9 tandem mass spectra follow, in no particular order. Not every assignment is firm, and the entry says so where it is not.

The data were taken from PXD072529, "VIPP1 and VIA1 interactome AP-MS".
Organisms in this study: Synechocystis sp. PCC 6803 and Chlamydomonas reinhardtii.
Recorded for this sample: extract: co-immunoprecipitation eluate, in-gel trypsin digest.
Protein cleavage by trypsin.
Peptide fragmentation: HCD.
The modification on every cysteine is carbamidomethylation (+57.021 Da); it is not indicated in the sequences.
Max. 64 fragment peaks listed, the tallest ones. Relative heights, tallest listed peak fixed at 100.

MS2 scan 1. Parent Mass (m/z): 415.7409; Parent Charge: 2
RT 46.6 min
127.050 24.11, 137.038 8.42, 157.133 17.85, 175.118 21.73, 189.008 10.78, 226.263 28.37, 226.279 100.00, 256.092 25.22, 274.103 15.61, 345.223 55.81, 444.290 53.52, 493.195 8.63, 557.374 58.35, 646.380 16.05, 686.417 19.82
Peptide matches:
* ASDLLGVR (75%)
* anything else (25%)
Peaks accounted for:
y1: 175.118
b3-H2O: 256.092
b3: 274.103
y4: 444.290
y5: 557.374

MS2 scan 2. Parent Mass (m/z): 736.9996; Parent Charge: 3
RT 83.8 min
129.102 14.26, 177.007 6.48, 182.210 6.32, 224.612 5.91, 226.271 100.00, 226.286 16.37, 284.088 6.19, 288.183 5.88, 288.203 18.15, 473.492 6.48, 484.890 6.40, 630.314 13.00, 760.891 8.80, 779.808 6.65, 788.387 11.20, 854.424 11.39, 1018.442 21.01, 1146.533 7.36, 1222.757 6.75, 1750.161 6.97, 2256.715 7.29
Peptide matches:
* EGDDGTDFLLKDDGNDVDLR (90%)
Peaks accounted for:
b3-H2O: 284.088
y2: 288.203
y11 2+: 630.314
y7: 788.387
y9: 1018.442
y10: 1146.533

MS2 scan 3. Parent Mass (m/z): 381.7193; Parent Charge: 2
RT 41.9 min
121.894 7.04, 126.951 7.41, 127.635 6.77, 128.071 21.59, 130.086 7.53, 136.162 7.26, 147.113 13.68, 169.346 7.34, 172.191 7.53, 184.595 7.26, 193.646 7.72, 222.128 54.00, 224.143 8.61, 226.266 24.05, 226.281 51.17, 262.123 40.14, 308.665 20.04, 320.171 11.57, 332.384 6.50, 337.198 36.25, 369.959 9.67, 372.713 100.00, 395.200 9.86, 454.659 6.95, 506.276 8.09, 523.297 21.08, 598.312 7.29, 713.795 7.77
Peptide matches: no reliable match

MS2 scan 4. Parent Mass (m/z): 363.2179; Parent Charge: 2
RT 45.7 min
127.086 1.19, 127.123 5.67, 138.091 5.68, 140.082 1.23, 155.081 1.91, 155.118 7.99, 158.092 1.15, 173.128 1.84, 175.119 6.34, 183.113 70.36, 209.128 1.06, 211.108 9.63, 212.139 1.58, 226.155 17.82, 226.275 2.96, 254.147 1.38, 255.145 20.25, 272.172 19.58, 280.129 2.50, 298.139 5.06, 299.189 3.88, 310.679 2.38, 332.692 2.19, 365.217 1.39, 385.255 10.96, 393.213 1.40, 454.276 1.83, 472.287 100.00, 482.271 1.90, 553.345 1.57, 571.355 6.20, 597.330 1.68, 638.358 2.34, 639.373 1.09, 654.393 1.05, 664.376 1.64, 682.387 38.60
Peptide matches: unassigned

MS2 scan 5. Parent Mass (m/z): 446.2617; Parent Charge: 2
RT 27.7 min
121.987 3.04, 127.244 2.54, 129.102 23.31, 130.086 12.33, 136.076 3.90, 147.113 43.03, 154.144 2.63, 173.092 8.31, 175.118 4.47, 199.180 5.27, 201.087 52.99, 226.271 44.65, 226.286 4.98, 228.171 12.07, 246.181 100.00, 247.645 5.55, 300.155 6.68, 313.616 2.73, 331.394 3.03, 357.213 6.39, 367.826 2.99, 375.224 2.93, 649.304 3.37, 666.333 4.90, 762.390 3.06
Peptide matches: unknown

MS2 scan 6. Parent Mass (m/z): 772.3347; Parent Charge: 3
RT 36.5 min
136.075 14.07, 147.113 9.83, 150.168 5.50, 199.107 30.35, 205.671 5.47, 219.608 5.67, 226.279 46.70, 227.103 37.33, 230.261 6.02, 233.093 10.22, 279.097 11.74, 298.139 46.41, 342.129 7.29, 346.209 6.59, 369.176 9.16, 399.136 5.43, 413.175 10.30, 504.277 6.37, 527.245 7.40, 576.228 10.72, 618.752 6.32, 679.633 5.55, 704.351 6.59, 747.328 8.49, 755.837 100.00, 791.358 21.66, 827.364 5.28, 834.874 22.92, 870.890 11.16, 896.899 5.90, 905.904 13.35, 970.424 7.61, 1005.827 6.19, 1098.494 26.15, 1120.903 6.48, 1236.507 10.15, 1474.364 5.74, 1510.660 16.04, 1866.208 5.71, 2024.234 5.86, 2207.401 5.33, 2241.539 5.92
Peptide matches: unidentified

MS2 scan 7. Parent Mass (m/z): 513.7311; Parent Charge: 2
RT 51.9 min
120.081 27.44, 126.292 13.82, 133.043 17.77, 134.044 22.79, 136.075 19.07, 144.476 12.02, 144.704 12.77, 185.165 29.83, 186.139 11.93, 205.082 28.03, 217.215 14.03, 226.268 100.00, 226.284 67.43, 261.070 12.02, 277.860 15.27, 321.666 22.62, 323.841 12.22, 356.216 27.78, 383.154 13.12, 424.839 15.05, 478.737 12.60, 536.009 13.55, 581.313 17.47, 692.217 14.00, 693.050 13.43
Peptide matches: no reliable match

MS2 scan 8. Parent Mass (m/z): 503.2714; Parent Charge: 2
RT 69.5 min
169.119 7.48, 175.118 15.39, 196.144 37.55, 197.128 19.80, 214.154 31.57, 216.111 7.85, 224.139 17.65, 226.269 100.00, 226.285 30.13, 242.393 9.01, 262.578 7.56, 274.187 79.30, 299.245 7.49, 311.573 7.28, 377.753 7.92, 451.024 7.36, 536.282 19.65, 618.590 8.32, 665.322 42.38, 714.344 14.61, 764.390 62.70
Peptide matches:
* IINEFDVR (85%)
* anything else (15%)
Peaks accounted for:
y1: 175.118
y2: 274.187
y4: 536.282
y5: 665.322
b6-H2O: 714.344

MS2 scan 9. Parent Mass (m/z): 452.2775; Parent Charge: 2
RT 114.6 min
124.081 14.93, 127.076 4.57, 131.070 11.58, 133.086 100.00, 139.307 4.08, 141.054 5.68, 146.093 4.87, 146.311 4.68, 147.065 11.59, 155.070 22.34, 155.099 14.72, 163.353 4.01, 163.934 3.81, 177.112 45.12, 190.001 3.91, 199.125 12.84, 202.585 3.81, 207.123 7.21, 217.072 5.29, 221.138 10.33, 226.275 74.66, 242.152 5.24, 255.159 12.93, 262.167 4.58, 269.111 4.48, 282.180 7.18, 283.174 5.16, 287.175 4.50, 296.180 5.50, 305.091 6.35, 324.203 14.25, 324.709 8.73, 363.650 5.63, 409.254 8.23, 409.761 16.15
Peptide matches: no reliable match